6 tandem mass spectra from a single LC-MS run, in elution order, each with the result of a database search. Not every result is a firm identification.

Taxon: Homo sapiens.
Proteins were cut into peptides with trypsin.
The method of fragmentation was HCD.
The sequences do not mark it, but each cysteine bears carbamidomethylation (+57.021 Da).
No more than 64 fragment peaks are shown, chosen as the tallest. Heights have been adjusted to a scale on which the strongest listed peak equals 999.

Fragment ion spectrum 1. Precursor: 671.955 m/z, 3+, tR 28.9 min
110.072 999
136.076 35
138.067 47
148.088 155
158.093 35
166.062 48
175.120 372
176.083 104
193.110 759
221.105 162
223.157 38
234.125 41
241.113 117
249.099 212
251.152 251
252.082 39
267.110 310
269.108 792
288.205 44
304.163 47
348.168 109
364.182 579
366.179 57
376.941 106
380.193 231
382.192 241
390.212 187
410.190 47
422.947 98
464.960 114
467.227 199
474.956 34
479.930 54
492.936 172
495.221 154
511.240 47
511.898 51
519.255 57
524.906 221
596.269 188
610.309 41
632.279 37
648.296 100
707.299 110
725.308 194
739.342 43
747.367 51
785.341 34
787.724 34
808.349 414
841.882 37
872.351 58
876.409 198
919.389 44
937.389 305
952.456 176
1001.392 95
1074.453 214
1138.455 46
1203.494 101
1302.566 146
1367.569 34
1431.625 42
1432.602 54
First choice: HMIHEVEHEM(+15.99)EEYER
ID confidence: confident
Modified residues: oxidation on M10 | Molecular formula: C84H124N24O30S2 | Calculated monoisotopic mass: 2012.8357 Da
Fragment annotation: imm(H) (110.072), imm(Y) (136.076), y1-NH3 (158.093), y1 (175.120), internal IH-CO (223.157), a2 (241.113), internal HE-H2O (249.099), internal IH (251.152), internal HE (267.110), b2 (269.108), y2 (304.163), internal HEV-H2O (348.168), b3-H2O (364.182), internal HEV (366.179), internal IHE (380.193), b3 (382.192), y3 (467.227), internal HEVE (495.221), b4 (519.255), y4 (596.269), b5 (648.296), y5-H2O (707.299), y5 (725.308), b6 (747.367), y6-CH4SO (808.349), y6 (872.351), b7 (876.409), y7-CH4SO (937.389), y7 (1001.392), y8-CH4SO (1074.453), y8 (1138.455), y9-CH4SO (1203.494), y10-CH4SO (1302.566)

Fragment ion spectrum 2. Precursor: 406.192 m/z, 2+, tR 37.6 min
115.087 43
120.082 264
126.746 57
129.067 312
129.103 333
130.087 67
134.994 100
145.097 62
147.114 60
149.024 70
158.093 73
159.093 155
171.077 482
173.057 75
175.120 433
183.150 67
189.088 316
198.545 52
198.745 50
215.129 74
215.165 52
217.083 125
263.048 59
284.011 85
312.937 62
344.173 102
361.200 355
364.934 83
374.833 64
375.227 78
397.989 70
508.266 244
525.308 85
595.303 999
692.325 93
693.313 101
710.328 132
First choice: TDSFWR
ID confidence: confident
Modified residues: none | Molecular formula: C37H50N10O11 | Calculated monoisotopic mass: 810.3661 Da
Fragment annotation: imm(F) (120.082), y1-NH3 (158.093), imm(W) (159.093), y1 (175.120), a2 (189.088), b2 (217.083), y2-NH3 (344.173), y2 (361.200), y3 (508.266), y4 (595.303), y5-H2O (692.325), y5 (710.328)

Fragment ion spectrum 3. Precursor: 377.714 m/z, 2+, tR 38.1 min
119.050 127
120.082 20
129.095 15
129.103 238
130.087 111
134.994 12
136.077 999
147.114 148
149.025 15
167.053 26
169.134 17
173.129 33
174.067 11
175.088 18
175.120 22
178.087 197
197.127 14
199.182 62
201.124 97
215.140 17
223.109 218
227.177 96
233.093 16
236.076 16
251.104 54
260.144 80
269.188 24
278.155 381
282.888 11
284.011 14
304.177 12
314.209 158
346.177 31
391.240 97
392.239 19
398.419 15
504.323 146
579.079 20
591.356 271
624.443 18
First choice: YSLLMK
ID confidence: leaning
Not ruled out: YSLIMK (doubtful)
Fragment annotation under the best match: y1-H2O (129.103), y1-NH3 (130.087), imm(Y) (136.077), y1 (147.114), internal SL-CO (173.129), internal LL-CO (199.182), internal SL (201.124), a2 (223.109), internal LL (227.177), b2-H2O (233.093), b2 (251.104), y2-H2O (260.144), y2 (278.155), internal SLL (314.209), b3-H2O (346.177), y3 (391.240), y4 (504.323), y5 (591.356)

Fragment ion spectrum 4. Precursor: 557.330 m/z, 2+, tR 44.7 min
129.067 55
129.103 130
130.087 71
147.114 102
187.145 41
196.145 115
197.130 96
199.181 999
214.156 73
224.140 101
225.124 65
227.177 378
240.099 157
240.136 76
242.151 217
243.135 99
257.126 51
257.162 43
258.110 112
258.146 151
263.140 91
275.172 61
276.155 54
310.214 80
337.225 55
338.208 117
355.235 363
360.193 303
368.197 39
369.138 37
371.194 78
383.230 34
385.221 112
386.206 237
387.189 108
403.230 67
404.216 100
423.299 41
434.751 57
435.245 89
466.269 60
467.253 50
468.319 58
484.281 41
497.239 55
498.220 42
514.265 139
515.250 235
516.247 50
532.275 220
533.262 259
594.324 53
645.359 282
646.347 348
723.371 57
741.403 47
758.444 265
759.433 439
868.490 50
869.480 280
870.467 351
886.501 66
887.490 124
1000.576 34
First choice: LLQLIEQ(+0.98)QK
ID confidence: leaning
Not ruled out: LLQLIEQQ(+0.98)K (doubtful); LLQLIEQQK as its M+1 isotope (doubtful)
Fragment annotation under the best match: y1-H2O (129.103), y1-NH3 (130.087), y1 (147.114), a2 (199.181), internal LQ-CO (214.156), internal IE-H2O (225.124), b2 (227.177), internal LQ (242.151), internal IE (243.135), y2-H2O (257.162), internal Q(+0.98)Q (258.110), y2-NH3 (258.146), y2 (275.172), b3-H2O (337.225), b3-NH3 (338.208), b3 (355.235), y3-H2O (386.206), y3-NH3 (387.189), y3 (404.216), y7-H2O 2+ (435.245), b4 (468.319), internal QLIE (484.281), y4-H2O (515.250), y4 (533.262), y5 (646.347), y6 (759.433), y7-H2O (869.480), y7-NH3 (870.467), y7 (887.490), y8 (1000.576)

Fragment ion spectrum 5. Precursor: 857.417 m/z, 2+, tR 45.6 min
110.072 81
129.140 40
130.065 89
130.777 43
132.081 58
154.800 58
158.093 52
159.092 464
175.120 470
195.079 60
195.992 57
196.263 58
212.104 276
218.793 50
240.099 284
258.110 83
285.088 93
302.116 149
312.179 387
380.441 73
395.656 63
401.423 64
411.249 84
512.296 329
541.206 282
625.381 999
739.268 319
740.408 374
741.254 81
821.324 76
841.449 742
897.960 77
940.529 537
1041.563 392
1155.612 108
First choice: QEWDNTVTDLTVHR
ID confidence: confident
Modified residues: none | Molecular formula: C73H112N22O26 | Calculated monoisotopic mass: 1712.8118 Da
Fragment annotation: imm(H) (110.072), y1-NH3 (158.093), imm(W) (159.092), y1 (175.120), b2-H2O (240.099), b2 (258.110), internal WD (302.116), y2 (312.179), y3 (411.249), y4 (512.296), b4-H2O (541.206), y5 (625.381), y6 (740.408), y7 (841.449), y8 (940.529), y10 (1155.612)

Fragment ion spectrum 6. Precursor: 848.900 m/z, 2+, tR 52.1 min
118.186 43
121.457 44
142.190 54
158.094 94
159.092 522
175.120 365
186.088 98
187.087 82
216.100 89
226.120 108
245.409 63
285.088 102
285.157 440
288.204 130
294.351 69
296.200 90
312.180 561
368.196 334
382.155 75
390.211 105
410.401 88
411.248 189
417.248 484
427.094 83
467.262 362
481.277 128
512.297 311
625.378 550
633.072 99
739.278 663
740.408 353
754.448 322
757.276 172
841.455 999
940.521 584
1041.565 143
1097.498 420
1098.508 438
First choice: (-17.03)-QEWDNTVTDLTVHR
ID confidence: confident
Modified residues: cyclisation to pyroglutamate on the N-terminus | Molecular formula: C73H109N21O26 | Calculated monoisotopic mass: 1695.7853 Da
Fragment annotation: y1-NH3 (158.094), imm(W) (159.092), y1 (175.120), internal NT (216.100), y2 (312.180), y3 (411.248), y4 (512.297), y5 (625.378), b6-H2O (739.278), y6 (740.408), b6 (757.276), y7 (841.455), y8 (940.521), y9 (1041.565)